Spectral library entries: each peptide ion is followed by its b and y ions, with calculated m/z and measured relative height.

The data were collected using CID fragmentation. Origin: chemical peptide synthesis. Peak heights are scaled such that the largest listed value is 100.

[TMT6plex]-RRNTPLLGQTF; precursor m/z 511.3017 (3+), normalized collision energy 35
166.086 (13) [y1], 267.134 (19) [y2], 328.711 (2) [b3²⁺], 379.235 (3) [b4²⁺], 386.271 (3) [b1],
427.762 (1) [b5²⁺], 484.304 (15) [b6²⁺], 540.846 (19) [b7²⁺], 569.356 (16) [b8²⁺], 633.386 (100) [b9²⁺],
683.909 (73) [b10²⁺], 775.435 (1) [y7]

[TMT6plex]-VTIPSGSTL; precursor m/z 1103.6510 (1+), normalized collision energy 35
329.239 (11) [b1], 377.203 (1) [y4], 430.286 (38) [b2], 543.370 (100) [b3], 561.288 (34) [y6],
640.423 (2) [b4], 674.372 (5) [y7], 727.455 (10) [b5], 775.420 (4) [y8], 784.477 (8) [b6],
871.509 (24) [b7], 972.556 (60) [b8]

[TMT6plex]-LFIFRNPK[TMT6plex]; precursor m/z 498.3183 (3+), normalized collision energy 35
188.642 (2) [y1²⁺], 237.168 (10) [y2²⁺], 294.189 (2) [y3²⁺], 343.254 (14) [b1], 372.240 (4) [y4²⁺],
376.276 (30) [y1], 445.774 (8) [y5²⁺], 453.792 (100) [b5²⁺], 473.328 (95) [y2], 490.323 (16) [b2],
502.316 (1) [y6²⁺], 510.813 (41) [b6²⁺], 559.340 (3) [b7²⁺], 575.850 (54) [y7²⁺], 587.371 (27) [y3],
603.407 (43) [b3], 750.475 (17) [b4], 890.541 (5) [y5], 906.576 (2) [b5], 1003.625 (4) [y6]

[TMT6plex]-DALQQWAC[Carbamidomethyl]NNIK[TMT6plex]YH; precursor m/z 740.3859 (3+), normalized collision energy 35
319.140 (6) [y2], 338.703 (4) [y3²⁺], 345.197 (7) [b1], 395.245 (4) [y4²⁺], 416.234 (8) [b2],
452.266 (4) [y5²⁺], 509.288 (6) [y6²⁺], 529.318 (18) [b3], 589.303 (15) [y7²⁺], 624.821 (14) [y8²⁺],
657.377 (25) [b4], 676.398 (38) [y3], 717.861 (16) [y9²⁺], 781.890 (3) [y10²⁺], 785.435 (60) [b5],
789.482 (12) [y4], 845.920 (1) [y11²⁺], 902.462 (3) [y12²⁺], 903.525 (11) [y5], 937.980 (9) [y13²⁺],
951.009 (69) [b12²⁺], 971.515 (21) [b6], 1017.568 (12) [y6], 1032.541 (100) [b13²⁺], 1042.552 (27) [b7],
1177.599 (16) [y7], 1202.583 (5) [b8], 1248.636 (9) [y8], 1316.625 (3) [b9], 1430.668 (2) [b10],
1434.715 (2) [y9], 1543.752 (3) [b11]

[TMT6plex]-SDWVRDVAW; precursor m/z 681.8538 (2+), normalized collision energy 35
205.097 (3) [y1], 276.134 (5) [y2], 317.202 (6) [b1], 432.229 (81) [b2], 437.243 (16) [b5²⁺],
494.756 (100) [b6²⁺], 523.756 (4) [y8²⁺], 544.290 (29) [b7²⁺], 579.809 (67) [b8²⁺], 618.308 (13) [b3],
646.331 (6) [y5], 717.377 (19) [b4], 745.399 (9) [y6], 873.478 (1) [b5], 931.478 (84) [y7],
988.505 (3) [b6], 1046.505 (7) [y8], 1087.573 (2) [b7], 1158.610 (6) [b8]

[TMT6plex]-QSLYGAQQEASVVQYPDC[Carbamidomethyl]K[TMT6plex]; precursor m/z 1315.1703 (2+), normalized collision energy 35
445.261 (6) [b2], 536.306 (57) [y2], 558.345 (12) [b3], 651.333 (5) [y3], 721.408 (20) [b4],
748.386 (100) [y4], 778.430 (16) [b5], 849.467 (18) [b6], 911.449 (52) [y5], 926.459 (1) [y14²⁺],
977.525 (22) [b7], 1039.508 (28) [y6], 1093.043 (1) [y17²⁺], 1105.584 (22) [b8], 1136.559 (2) [y18²⁺],
1138.576 (64) [y7], 1234.627 (42) [b9], 1237.645 (18) [y8], 1305.664 (2) [b10], 1324.677 (9) [y9],
1392.696 (20) [b11], 1395.714 (22) [y10], 1491.764 (23) [b12], 1524.757 (12) [y11], 1590.833 (42) [b13],
1652.815 (7) [y12], 1718.891 (36) [b14], 1780.874 (4) [y13], 1851.911 (3) [y14], 1881.954 (35) [b15],
1908.932 (12) [y15]

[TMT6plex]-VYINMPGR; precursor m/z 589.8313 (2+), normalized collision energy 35
175.119 (3) [y1], 230.620 (22) [y4²⁺], 329.239 (30) [b1], 460.234 (6) [y4], 492.302 (15) [b2],
574.277 (13) [y5], 605.386 (8) [b3], 687.361 (13) [y6], 719.429 (32) [b4], 850.424 (100) [y7],
1004.544 (9) [b7]

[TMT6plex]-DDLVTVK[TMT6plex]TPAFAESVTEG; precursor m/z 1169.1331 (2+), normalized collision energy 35
345.197 (5) [b1], 460.224 (33) [b2], 573.308 (16) [b3], 672.377 (24) [b4], 692.310 (2) [y7],
714.429 (2) [b9²⁺], 749.948 (23) [b10²⁺], 773.424 (13) [b5], 823.482 (27) [b11²⁺], 859.000 (23) [b12²⁺],
872.493 (15) [b6], 923.522 (83) [b13²⁺], 967.038 (76) [b14²⁺], 997.038 (2) [y17²⁺], 1007.468 (100) [y10],
1016.572 (27) [b15²⁺], 1067.096 (44) [b16²⁺], 1108.516 (6) [y11], 1131.617 (32) [b17²⁺], 1229.751 (30) [b7],
1330.798 (27) [b8], 1465.774 (22) [y12], 1498.888 (8) [b10], 1564.842 (7) [y13], 1645.957 (6) [b11],
1665.890 (14) [y14], 1716.994 (3) [b12], 1764.958 (3) [y15], 1846.036 (2) [b13], 1878.042 (8) [y16],
1993.069 (4) [y17]

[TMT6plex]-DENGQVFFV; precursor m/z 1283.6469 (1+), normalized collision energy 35
474.240 (7) [b2], 588.283 (9) [b3], 645.304 (13) [b4], 773.363 (88) [b5], 872.431 (94) [b6],
1019.500 (100) [b7], 1166.568 (82) [b8]

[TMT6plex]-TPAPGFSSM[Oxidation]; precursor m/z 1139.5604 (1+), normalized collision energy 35
331.218 (2) [b1], 499.308 (39) [b3], 641.260 (75) [y6], 653.382 (6) [b5], 712.297 (3) [y7],
800.450 (29) [b6], 809.350 (100) [y8], 887.482 (21) [b7], 974.514 (31) [b8]

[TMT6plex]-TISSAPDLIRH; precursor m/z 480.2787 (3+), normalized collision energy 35
156.077 (5) [y1], 213.135 (7) [y3²⁺], 269.677 (6) [y4²⁺], 312.178 (7) [y2], 327.190 (3) [y5²⁺],
331.218 (1) [b1], 375.716 (100) [y6²⁺], 411.235 (9) [y7²⁺], 425.262 (15) [y3], 444.302 (3) [b2],
454.751 (1) [y8²⁺], 531.334 (4) [b3], 538.346 (14) [y4], 618.366 (19) [b4], 642.380 (57) [b10²⁺],
653.373 (16) [y5], 689.403 (68) [b5], 750.426 (39) [y6], 901.483 (6) [b7], 1014.567 (1) [b8]

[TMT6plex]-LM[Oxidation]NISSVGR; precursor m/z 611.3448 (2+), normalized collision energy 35
175.119 (11) [y1], 232.140 (7) [y2], 331.209 (17) [y3], 343.254 (100) [b1], 366.704 (5) [y7²⁺],
418.241 (23) [y4], 440.221 (4) [y8²⁺], 490.290 (26) [b2], 505.273 (57) [y5], 604.333 (44) [b3],
618.357 (21) [y6], 717.417 (49) [b4], 732.400 (46) [y7], 804.449 (37) [b5], 879.435 (62) [y8],
891.481 (39) [b6], 990.549 (48) [b7], 1047.571 (60) [b8]